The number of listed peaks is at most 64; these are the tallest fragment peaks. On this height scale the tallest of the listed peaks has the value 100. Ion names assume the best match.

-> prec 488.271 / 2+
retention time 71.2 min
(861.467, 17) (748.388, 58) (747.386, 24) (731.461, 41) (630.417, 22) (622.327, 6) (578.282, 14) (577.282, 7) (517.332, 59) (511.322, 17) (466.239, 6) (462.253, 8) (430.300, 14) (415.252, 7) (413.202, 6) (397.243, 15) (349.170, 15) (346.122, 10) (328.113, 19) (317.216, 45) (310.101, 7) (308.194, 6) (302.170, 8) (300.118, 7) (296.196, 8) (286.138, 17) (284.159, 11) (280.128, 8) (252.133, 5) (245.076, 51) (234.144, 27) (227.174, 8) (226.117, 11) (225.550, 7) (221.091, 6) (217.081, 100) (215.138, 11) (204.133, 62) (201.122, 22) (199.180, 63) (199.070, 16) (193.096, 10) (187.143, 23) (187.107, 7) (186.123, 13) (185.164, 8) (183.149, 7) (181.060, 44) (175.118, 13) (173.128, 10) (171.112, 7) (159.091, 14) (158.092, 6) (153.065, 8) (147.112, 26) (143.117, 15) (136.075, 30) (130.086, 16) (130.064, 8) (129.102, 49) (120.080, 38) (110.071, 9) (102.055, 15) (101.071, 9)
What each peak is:
  147.11 y1
  204.13 y2
  317.22 y3
  430.30 y4
  517.33 y5
  630.42 y6
  731.46 y7
  245.08 b2
  346.12 b3
  129.10 y1-H2O
  130.09 y1-NH3
  186.12 y2-H2O
  187.11 y2-NH3
  328.11 b3-H2O
  217.08 a2
  284.16 TLS-H2O internal
  302.17 TLS internal
  415.25 TLSL internal
  102.06 imm. E
Putative IDs:
  DETLSLLGK (99%)
Modified residues: none
Theoretical neutral mass: 974.5284 Da
Matched intensity: 46%
Bond coverage: 7 of 8
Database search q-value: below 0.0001
Neutral mass: 974.527 Da
Order taken from the database: D1-E2

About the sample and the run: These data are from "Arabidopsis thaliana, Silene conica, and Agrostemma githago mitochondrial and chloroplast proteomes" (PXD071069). Conditions of this sample: organism: Arabidopsis thaliana; strain: Col-0; material: purified chloroplasts from rosette leaves; time: about 9 weeks after sowing; medium: potting mix, short day (10 h light); extract: PreOmics iST lysis, S-trap tryptic digest. Enzyme: trypsin. Fragmentation: HCD; instrument: Q Exactive HF.